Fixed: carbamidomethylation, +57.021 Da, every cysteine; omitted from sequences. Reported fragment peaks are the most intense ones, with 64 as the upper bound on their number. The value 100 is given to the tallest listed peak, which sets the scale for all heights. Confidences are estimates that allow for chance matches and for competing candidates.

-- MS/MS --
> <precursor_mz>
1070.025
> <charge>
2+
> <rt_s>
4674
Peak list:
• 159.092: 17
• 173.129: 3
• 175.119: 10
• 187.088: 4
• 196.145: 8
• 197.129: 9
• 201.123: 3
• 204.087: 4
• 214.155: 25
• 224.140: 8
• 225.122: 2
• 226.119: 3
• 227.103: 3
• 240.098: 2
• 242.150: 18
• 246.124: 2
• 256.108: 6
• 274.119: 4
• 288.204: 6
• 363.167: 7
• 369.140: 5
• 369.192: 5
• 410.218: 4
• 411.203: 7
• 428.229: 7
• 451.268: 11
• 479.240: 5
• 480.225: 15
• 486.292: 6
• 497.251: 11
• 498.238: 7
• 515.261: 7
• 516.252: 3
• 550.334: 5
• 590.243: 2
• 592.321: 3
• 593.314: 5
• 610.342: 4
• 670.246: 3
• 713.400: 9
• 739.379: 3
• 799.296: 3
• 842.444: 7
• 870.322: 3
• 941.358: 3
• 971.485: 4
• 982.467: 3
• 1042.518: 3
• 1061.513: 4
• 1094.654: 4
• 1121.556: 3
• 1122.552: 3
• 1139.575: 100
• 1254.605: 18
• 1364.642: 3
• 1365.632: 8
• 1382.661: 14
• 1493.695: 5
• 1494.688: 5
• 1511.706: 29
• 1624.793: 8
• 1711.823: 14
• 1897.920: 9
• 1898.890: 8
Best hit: QIWSIEQDPAEEYVYIR
Conf.: firm, 99%
Elemental formula: C98H143N23O31
Monoisotopic mass: 2138.0320 Da
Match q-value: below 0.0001
Source protein: Fascin (DPMN_023724, A0A9D4LMM8)
Position in protein: 48-64
Protein's organism: Dreissena polymorpha
Measured neutral mass: 2138.035 Da
Explained peaks: [(175.119, "y(1)"), (288.204, "y(2)"), (451.268, "y(3)"), (550.334, "y(4)"), (713.400, "y(5)"), (842.444, "y(6)"), (971.485, "y(7)"), (1042.518, "y(8)"), (1139.575, "y(9)"), (1254.605, "y(10)"), (1382.661, "y(11)"), (1511.706, "y(12)"), (1624.793, "y(13)"), (1711.823, "y(14)"), (242.150, "b(2)"), (428.229, "b(3)"), (515.261, "b(4)"), (1121.556, "y(9)-H2O"), (1122.552, "y(9)-NH3"), (1364.642, "y(11)-H2O"), (1365.632, "y(11)-NH3"), (1493.695, "y(12)-H2O"), (1494.688, "y(12)-NH3"), (224.140, "b(2)-H2O"), (225.122, "b(2)-NH3"), (410.218, "b(3)-H2O"), (411.203, "b(3)-NH3"), (497.251, "b(4)-H2O"), (498.238, "b(4)-NH3"), (610.342, "b(5)-H2O"), (739.379, "b(6)-H2O"), (982.467, "b(8)-H2O"), (214.155, "a(2)"), (1061.513, "precursor-NH3++"), (173.129, "int. SI-CO"), (201.123, "int. SI"), (246.124, "int. WS-CO"), (256.108, "int. WS-H2O"), (274.119, "int. WS"), (590.243, "int. PAEEY"), (159.092, "imm(W)")]

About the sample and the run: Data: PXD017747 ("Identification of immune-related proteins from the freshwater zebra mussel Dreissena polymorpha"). Sampled organism(s): Dreissena polymorpha. The proteins were cleaved with trypsin. Mass spectrometer: Q Exactive HF.